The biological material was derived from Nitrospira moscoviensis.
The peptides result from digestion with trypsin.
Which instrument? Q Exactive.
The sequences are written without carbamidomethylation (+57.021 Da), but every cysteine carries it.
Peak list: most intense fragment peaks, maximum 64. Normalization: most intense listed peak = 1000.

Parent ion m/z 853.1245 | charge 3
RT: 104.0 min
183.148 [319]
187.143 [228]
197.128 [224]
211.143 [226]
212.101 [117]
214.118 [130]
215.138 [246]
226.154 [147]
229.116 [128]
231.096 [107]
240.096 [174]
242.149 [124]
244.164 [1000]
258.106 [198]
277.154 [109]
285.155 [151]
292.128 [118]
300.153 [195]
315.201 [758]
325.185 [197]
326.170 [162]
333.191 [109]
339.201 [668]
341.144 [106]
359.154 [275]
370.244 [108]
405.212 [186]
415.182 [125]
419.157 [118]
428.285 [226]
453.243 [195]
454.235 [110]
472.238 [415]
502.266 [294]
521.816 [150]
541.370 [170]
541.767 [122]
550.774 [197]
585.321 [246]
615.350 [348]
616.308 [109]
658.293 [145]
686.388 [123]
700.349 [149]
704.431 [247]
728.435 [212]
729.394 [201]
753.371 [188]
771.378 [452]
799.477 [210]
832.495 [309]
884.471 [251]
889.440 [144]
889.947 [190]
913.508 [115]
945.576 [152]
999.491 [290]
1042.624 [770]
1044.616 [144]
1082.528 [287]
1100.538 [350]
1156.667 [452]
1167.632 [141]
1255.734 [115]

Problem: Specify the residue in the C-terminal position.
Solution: That is lysine (K).

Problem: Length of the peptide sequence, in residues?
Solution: Number of residues: 23.

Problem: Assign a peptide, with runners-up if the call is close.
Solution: ITEQIDALDTMAVNPLQYLIAPK (confident)

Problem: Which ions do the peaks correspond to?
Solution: internal PL-28 at 183.148, a2 at 187.143, b2-18 at 197.128, internal PL at 211.143, internal NP at 212.101, internal VN at 214.118, b2 at 215.138, y2-18 at 226.154, internal ID at 229.116, internal TE at 231.096, internal EQ-18 at 240.096, internal QI at 242.149, y2 at 244.164, internal EQ at 258.106, internal YL at 277.154, internal AVN at 285.155, internal QY at 292.128, internal IDA at 300.153, y3 at 315.201, internal NPL at 325.185, b3-18 at 326.170, internal PLQ at 339.201, internal TEQ-18 at 341.144, internal TEQ at 359.154, internal LQY at 405.212, internal DALD at 415.182, internal DTMA at 419.157, y4 at 428.285, internal NPLQ at 453.243, b4 at 472.238, internal PLQY at 502.266, y9^2 at 521.816, y5 at 541.370, b5 at 585.321, internal PLQYL at 615.350, b6 at 700.349, y6 at 704.431, internal PLQYLI at 728.435, b7-18 at 753.371, b7 at 771.378, y7 at 832.495, b8 at 884.471, y8 at 945.576, b9 at 999.491, y9 at 1042.624, b10-18 at 1082.528, b10 at 1100.538, y10 at 1156.667, y11 at 1255.734

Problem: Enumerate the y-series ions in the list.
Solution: y2, y3, y4, y5, y6, y7, y8, y9, y10 and y11.

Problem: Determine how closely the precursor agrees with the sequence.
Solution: Calculated m/z: 853.1243; error: +0.3 ppm.